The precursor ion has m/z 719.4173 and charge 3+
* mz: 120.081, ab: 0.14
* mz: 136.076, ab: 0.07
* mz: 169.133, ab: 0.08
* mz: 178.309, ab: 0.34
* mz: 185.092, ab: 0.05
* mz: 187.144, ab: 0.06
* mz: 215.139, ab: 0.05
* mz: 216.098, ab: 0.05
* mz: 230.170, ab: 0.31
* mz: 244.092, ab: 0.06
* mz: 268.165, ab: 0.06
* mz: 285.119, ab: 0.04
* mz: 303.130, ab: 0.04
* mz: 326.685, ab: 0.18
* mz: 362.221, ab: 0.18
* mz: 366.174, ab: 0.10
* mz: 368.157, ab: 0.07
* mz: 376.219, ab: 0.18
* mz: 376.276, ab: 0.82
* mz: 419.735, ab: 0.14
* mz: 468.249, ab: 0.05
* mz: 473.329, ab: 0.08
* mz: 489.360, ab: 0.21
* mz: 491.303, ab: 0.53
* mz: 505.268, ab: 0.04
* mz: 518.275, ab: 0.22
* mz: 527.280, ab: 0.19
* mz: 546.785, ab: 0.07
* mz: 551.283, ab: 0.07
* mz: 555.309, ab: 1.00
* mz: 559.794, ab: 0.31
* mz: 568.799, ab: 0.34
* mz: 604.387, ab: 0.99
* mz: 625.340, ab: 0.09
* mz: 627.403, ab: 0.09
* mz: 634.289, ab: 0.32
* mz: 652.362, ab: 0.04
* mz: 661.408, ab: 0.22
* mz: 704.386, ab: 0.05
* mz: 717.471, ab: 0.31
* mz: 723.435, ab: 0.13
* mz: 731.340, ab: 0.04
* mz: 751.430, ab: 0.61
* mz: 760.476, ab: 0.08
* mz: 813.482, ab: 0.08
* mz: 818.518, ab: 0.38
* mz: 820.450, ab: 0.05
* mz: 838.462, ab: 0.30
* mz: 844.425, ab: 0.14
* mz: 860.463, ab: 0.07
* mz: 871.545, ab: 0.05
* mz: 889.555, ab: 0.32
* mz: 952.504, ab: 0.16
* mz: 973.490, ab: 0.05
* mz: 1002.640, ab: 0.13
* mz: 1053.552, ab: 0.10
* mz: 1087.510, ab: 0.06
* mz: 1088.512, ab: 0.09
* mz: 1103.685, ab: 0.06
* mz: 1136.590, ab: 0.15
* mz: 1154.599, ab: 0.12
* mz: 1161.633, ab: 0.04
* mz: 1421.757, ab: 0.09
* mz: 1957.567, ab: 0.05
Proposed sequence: [TMT6plex]-GGPNPVSNTTLATILDK[TMT6plex] (firm, 99%)
Modifications: a TMT 6/10/11-plex tag on the N-terminus and a TMT 6/10/11-plex tag on K17
Chemical formula: C89[13C]8H164N22[15N]2O30
Matched intensity: 59%
Bonds covered: 13 of 16
Order not fixed by the main ion series: G1-N4
Annotation: 187.144 is int. TL-CO | 215.139 is int. TL | 216.098 is int. NT | 230.170 is cleaved tag | 285.119 is int. SNT-H2O | 303.130 is int. SNT | 376.276 is y1 | 491.303 is y2 | 555.309 is b4 | 604.387 is y3 | 652.362 is b5 | 717.471 is y4 | 723.435 is a6 | 751.430 is b6 | 818.518 is y5 | 820.450 is b7-H2O | 838.462 is b7 | 871.545 is y6-H2O | 889.555 is y6 | 952.504 is b8 | 1002.640 is y7 | 1053.552 is b9 | 1103.685 is y8 | 1136.590 is b10-H2O | 1154.599 is b10 | 1421.757 is b13-H2O

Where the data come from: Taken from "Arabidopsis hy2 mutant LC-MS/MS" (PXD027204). Sample origin: Arabidopsis thaliana. Experimental condition: strain: Col-4; material: seedlings; genotype: wild type; medium: half-strength Murashige and Skoog, 1% sucrose, agar; fraction: 5. The peptides result from digestion with trypsin. Fragmentation was carried out by HCD, with Orbitrap Fusion Lumos as the instrument.